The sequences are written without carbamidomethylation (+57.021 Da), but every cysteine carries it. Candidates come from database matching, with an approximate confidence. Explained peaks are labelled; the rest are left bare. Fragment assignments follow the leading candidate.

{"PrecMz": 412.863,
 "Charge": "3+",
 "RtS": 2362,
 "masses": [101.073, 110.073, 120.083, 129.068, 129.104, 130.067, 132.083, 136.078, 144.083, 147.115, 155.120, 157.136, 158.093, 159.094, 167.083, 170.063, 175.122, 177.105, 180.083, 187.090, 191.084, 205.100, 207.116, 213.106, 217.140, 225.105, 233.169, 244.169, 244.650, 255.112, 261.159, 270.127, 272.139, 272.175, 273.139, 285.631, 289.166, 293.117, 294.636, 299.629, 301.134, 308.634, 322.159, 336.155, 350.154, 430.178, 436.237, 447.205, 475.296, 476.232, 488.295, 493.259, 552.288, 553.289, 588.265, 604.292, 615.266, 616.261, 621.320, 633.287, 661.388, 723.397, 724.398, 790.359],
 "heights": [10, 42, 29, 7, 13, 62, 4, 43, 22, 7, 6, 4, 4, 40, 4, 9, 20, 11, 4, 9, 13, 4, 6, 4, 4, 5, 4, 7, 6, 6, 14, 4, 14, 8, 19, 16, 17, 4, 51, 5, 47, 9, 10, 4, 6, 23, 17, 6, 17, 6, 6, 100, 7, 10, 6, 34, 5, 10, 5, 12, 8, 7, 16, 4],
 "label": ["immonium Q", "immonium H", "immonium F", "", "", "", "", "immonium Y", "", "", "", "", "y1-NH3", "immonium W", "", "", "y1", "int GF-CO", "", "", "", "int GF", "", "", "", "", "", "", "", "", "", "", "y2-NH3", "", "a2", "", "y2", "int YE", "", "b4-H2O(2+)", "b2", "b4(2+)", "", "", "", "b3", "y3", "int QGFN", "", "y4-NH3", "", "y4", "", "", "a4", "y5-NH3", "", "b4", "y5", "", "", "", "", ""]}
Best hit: HYEWQGFNR, very strong, 99%
Calculated monoisotopic mass: 1235.5472 Da
Matched intensity: 56%
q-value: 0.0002
Observed mass: 1235.567 Da

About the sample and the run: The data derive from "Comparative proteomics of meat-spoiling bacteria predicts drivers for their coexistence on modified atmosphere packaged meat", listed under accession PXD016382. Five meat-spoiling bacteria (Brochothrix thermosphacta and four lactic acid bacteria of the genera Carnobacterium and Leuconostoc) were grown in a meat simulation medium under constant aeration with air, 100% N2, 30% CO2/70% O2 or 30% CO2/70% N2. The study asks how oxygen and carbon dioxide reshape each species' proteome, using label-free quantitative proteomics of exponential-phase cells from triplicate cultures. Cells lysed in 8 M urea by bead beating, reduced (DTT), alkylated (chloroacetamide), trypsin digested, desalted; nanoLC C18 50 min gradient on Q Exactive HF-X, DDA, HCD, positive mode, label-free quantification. Proteolysis was carried out with trypsin. Instrument: Q Exactive HF-X; fragmentation: HCD.